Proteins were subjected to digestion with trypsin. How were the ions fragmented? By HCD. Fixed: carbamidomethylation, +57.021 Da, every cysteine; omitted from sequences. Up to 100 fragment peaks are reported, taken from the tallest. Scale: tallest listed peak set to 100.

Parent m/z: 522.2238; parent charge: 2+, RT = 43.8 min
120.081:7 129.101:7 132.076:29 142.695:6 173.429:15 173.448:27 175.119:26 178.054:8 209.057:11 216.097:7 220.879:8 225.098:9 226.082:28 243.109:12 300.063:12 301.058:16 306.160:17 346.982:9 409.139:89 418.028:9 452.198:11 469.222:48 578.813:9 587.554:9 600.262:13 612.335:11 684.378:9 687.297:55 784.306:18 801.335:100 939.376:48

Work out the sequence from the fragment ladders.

From precursor m/z 522.2238 and charge 2+, the neutral mass comes to 1042.433 Da.

The y series is read from the C-terminus and starts from water plus a proton (19.018):
y1 175.119: +156.101 = R
y2 306.160: +131.041 = M
y3 469.222: +163.062 = Y
y4 600.262: +131.040 = M
y5 687.297: +87.035 = S
y6 801.335: +114.038 = N
The gap from the last y ion to the whole peptide (MH+) is 242.11, which corresponds to a gap that may be N + Q (this step gives no order)

These singly charged ions give only part of the sequence: [242.11 Da]NSMYMR.

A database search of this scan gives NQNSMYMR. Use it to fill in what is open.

The gap of 242.11 is NQ, calculated 242.102.
The peptide's calculated mass is 1042.432 Da.

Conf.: 0.99
Peak annotations: y1 +R at 175.12 | y2 +M at 306.16 | y3 +Y at 469.22 | y4 +M at 600.26 | y5 +S at 687.30 | y6 +N at 801.34 | b2 +NQ at 243.11 | y3-17 at 452.20 | y6-17 at 784.31 | b2-18 at 225.10 | b2-17 at 226.08